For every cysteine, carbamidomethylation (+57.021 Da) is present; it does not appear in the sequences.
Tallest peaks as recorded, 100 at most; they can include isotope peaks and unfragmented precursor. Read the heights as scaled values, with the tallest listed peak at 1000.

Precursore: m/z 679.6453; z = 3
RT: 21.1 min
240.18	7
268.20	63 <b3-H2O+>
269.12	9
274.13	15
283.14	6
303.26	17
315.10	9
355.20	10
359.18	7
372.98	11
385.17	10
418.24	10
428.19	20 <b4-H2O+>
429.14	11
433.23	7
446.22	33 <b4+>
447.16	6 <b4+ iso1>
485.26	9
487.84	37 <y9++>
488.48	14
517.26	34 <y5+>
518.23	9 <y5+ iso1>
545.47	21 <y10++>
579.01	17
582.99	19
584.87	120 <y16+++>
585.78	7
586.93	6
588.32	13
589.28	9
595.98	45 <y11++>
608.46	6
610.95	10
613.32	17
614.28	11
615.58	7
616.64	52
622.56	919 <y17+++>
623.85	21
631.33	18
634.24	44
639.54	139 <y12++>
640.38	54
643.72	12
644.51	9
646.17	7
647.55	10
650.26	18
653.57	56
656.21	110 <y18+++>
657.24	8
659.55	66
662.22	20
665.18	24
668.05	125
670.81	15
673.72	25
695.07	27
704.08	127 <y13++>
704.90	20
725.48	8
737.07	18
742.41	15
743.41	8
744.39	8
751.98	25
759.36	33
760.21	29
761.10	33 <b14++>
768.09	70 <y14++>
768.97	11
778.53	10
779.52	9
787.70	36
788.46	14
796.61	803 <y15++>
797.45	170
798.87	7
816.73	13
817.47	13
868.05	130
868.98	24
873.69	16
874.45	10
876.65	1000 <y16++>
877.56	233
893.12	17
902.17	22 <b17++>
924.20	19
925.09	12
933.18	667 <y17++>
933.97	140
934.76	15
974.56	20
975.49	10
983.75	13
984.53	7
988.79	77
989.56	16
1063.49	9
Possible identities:
* ATLCGQESTDTERAPGKDT: confident
Elemental formula: C80H133N25O35S
Precursor mass error: +1.2 ppm
Share of listed intensity explained: 67%
Cleavages seen: 12 of 18
Observed mass: 2035.914 Da
Termini: one end was not made by the enzyme
Order taken from the database: T11-A14, P15-K17, D18-T19

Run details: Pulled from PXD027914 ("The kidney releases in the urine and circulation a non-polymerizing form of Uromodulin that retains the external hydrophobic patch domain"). The sample was prepared from Homo sapiens. Experimental condition: method: Orbitrap Fusion Lumos, chymotrypsin digest, CID. The peptides result from digestion with chymotrypsin. Peptide fragmentation: CID. Expect fragment mass errors of up to 0.5 m/z.